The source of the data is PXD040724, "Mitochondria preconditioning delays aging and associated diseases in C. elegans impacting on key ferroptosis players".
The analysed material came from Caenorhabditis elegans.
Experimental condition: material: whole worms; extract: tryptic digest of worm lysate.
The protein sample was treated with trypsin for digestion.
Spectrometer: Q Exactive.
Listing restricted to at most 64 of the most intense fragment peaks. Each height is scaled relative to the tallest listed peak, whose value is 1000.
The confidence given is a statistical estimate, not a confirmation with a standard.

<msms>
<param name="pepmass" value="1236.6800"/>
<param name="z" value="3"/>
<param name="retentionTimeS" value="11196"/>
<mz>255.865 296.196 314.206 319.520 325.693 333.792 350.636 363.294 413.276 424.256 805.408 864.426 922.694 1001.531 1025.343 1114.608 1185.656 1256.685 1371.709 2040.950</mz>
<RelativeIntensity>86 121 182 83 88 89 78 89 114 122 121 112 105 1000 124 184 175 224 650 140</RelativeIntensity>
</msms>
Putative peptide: ISLLVGDVTIKNPINWQFANIDAALPVAYEPTPK (weak)
Measured neutral mass: 3707.018 Da
Peak assignments: [(296.20, "b3-18"), (314.21, "b3"), (413.28, "SLLV internal"), (424.26, "y4-18"), (805.41, "y7"), (1001.53, "y9"), (1114.61, "y10"), (1185.66, "y11"), (1256.69, "y12"), (1371.71, "y13")]